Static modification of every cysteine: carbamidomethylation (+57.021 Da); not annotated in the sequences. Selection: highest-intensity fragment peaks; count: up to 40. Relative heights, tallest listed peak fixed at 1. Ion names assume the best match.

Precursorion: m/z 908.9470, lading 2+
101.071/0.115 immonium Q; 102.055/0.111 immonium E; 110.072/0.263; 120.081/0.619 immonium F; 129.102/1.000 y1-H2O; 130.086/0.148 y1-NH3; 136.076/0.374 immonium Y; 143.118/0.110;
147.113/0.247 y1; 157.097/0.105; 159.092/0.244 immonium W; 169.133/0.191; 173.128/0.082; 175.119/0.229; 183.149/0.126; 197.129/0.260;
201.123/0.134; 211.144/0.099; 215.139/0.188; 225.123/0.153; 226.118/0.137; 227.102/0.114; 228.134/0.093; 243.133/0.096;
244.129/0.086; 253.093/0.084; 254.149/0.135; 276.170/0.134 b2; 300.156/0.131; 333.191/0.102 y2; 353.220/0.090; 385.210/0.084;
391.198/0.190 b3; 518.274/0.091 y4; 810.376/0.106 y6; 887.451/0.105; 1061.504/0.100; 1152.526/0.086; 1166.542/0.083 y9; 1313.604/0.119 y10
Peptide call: FKDIFQEVYEANWK [0.99]
Precursor mass error: -2.1 ppm | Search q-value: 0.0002 | Residues the ladder does not order: F1-K2, Q6-V8, Y9-E10, A11-N12

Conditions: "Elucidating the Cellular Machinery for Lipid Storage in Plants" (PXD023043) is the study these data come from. Organism of origin: Nicotiana benthamiana. Recorded for this sample: material: leaf GFP affinity capture eluate; extract: GFP-Trap pull-down, in-gel trypsin digest. Digest: trypsin. The measurements were made on Q Exactive.